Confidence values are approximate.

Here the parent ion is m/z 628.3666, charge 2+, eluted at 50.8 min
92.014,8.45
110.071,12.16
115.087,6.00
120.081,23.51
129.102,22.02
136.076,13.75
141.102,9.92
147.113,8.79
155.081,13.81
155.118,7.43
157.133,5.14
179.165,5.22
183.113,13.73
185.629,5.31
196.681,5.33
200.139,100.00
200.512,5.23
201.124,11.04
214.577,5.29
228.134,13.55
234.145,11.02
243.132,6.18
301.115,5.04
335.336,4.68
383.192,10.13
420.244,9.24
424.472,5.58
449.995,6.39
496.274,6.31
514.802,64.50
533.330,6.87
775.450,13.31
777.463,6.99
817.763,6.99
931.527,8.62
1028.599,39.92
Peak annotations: 129.102: y1-H2O, 147.113: y1, 155.081: int(PG), 183.113: int(IS-H2O), 200.139: a2, 201.124: int(IS), 228.134: b2, 234.145: y2, 243.132: int(EL), 383.192: int(PGVE), 420.244: y4, 496.274: int(PGVEL), 514.802: y10(2+), 533.330: y5, 775.450: y7, 1028.599: y10
Suggested sequence: NIPGVELISVSK
ID confidence: very high, 99%
Other contenders: none
PTMs: none
Theoretical neutral mass: 1254.7184 Da
Precursor mass error: +0.2 ppm
Share of listed intensity explained: 69%
Backbone bonds with an ion: 6 of 11
Neutral mass: 1254.719 Da
Stretches of unproven order: N1-I2, P3-V5, E6-L7, S9-V10

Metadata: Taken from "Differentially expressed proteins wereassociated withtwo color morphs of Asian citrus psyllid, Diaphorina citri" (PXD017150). Taxon: Diaphorina citri. The study compares protein profiles of blue and non-blue (gray and yellow) color morphs of the Asian citrus psyllid, which differ in flight capacity and in how efficiently they transmit the Huanglongbing-associated bacterium. It also asks how infection with that bacterium changes the abundance of immunity-related proteins in each morph. For digestion, trypsin was used. Run on Q Exactive.